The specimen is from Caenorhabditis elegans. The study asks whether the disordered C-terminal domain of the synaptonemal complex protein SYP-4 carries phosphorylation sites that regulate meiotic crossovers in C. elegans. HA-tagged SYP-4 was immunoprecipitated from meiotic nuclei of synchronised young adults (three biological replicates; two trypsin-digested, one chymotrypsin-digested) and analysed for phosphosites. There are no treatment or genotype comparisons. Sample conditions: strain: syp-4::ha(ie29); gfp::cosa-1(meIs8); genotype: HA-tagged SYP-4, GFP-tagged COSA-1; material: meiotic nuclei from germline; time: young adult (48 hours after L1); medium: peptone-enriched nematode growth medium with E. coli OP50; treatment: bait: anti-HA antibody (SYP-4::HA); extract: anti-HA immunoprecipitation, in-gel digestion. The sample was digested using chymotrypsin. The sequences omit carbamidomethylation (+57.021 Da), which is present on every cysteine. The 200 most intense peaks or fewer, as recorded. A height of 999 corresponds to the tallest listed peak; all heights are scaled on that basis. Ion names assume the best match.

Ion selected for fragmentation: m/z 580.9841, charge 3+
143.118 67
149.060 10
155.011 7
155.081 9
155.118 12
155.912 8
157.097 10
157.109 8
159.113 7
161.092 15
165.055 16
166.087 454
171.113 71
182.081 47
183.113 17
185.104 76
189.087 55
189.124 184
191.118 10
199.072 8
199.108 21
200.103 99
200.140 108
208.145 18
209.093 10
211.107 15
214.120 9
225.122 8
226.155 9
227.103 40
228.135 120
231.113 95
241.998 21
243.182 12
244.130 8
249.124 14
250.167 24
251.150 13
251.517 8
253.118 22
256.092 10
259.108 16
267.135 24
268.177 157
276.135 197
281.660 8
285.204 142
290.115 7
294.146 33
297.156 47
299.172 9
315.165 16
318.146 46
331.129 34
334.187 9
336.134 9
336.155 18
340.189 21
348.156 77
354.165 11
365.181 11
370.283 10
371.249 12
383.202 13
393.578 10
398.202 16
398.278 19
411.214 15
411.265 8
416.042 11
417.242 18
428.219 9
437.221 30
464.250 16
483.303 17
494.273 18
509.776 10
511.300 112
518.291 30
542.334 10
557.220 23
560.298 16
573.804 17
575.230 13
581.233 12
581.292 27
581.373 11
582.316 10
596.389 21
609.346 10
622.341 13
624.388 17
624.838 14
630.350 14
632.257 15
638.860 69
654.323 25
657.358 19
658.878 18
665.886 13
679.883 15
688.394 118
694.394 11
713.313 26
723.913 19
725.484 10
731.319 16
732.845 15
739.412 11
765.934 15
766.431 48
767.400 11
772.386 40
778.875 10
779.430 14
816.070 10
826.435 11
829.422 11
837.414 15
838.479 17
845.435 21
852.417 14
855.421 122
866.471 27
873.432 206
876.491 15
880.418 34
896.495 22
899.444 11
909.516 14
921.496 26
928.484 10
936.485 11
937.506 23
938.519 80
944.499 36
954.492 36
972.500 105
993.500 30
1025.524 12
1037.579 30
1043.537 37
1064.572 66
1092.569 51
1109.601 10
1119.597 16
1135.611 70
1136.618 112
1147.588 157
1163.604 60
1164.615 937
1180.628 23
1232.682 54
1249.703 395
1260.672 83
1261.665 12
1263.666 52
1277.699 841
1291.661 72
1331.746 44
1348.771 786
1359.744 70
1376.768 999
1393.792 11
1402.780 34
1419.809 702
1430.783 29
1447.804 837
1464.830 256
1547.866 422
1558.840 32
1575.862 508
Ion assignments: 166.087 [y1 +F] | 294.146 [y2 +Q] | 365.181 [y3 +A] | 464.250 [y4 +V] | 285.204 [b2 +KR] | 511.300 [b4 +PE] | 938.519 [b8] | 518.291 [b9^2+ +P] | 1164.615 [b10 +E] | 1277.699 [b11 +I] | 1376.768 [b12 +V] | 1447.804 [b13 +A] | 1575.862 [b14 +Q] | 276.135 [y2-H2O] | 348.156 [y3-NH3] | 268.177 [b2-NH3] | 494.273 [b4-NH3] | 383.202 [b7-NH3^2+] | 921.496 [b8-NH3] | 509.776 [b9-NH3^2+] | 1147.588 [b10-NH3] | 573.804 [b10-H2O^2+] | 1260.672 [b11-NH3] | 630.350 [b11-H2O^2+] | 1359.744 [b12-NH3] | 679.883 [b12-H2O^2+] | 1430.783 [b13-NH3] | 1558.840 [b14-NH3] | 779.430 [b14-H2O^2+] | 483.303 [a4] | 1136.618 [a10] | 1249.703 [a11] | 1348.771 [a12] | 1419.809 [a13] | 1547.866 [a14] | 143.118 [int VA-CO] | 171.113 [int VA] | 199.108 [int PE-CO] | 200.103 [int AQ] | 209.093 [int PE-H2O] | 227.103 [int PE] | 299.172 [int VAQ] | 340.189 [int PEI] | 654.323 [int PEPSSR] | 1261.665 [b11-NH3 iso1]
Call: KRPEPSSRPEIVAQF (99%)
Calculated mass: 1739.9319 Da
Precursor mass error: -0.8 ppm
Explained intensity: 70%
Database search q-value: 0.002
Protein match: Putative transcription elongation factor S-II (T24H10.1, P52652)
Organism: Caenorhabditis elegans
Measured neutral mass: 1739.930 Da
Stretches of unproven order: K1-R2, P3-E4, P5-R8